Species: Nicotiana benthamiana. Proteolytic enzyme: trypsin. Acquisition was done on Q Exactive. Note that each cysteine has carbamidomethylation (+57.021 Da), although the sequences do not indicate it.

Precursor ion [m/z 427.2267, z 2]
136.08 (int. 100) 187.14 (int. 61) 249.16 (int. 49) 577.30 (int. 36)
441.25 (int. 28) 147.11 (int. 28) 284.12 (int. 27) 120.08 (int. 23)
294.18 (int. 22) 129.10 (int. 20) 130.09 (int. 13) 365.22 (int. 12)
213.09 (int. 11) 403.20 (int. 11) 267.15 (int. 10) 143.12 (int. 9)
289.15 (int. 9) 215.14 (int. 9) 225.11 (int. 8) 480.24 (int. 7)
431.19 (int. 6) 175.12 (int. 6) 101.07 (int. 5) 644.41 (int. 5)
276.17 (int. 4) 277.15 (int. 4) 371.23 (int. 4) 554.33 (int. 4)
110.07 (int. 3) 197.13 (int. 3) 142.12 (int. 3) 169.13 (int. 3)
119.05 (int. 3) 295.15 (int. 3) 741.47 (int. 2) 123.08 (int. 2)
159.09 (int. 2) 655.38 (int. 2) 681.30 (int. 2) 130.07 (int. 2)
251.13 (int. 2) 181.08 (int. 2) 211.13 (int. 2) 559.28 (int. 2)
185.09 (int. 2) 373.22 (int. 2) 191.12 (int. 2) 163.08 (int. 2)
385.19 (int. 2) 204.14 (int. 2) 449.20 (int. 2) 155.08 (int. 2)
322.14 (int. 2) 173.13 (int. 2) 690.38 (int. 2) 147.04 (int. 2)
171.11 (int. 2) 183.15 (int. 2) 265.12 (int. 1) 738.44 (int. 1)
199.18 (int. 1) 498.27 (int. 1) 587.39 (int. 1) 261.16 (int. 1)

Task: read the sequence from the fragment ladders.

With a charge of 2+, the precursor at m/z 427.2267 amounts to 852.439 Da as a neutral molecule.

y ions read from the C-terminal end; the starting point is water plus a proton (19.018):
y1 147.11: +128.09 = K
y2 294.18: +147.07 = F
y3 365.22: +71.04 = A
y4 480.24: +115.02 = D
y5 577.30: +97.06 = P
y6 690.38: +113.08 = L/I
Last y ion to MH+: 163.07 = Y

The match is YLPDAFK (calculated mass 852.438 Da). Note that the steps do not separate L from I.

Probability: 0.99
Fragment assignments:
Imm-F 120.08
y1-H2O 129.10
y1-NH3 130.09
Imm-Y 136.08
y1 147.11
int PD-CO 185.09
int PD 213.09
a2 249.16
y2-H2O 276.17
b2 277.15
int PDA 284.12
y5^2 289.15
y2 294.18
y3 365.22
int PDAF 431.19
y4 480.24
y5-H2O 559.28
y5 577.30
y6 690.38